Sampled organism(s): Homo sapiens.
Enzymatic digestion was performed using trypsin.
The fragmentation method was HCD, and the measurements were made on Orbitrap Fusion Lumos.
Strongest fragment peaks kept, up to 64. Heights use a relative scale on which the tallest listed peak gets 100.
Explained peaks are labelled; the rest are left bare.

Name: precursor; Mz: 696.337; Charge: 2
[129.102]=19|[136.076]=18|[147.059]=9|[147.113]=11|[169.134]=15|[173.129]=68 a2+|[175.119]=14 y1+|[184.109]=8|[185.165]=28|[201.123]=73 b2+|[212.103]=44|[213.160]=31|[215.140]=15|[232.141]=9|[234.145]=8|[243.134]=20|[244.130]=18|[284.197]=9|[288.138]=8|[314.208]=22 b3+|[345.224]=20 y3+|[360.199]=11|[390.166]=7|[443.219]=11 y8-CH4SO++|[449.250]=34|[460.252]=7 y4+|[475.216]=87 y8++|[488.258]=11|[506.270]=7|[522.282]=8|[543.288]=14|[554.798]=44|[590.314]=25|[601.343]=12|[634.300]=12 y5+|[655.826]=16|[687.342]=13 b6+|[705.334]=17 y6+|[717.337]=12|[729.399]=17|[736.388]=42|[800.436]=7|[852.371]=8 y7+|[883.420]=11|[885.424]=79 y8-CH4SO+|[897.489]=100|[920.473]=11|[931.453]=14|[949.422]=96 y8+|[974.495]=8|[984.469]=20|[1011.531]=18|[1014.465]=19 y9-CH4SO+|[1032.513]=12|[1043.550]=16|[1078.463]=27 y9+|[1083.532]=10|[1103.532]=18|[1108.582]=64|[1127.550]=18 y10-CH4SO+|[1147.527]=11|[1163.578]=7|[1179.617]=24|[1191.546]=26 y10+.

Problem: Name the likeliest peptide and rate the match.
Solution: {"TVIEPM[+15.9949]AC[+71.0371]DGLR": "90%"}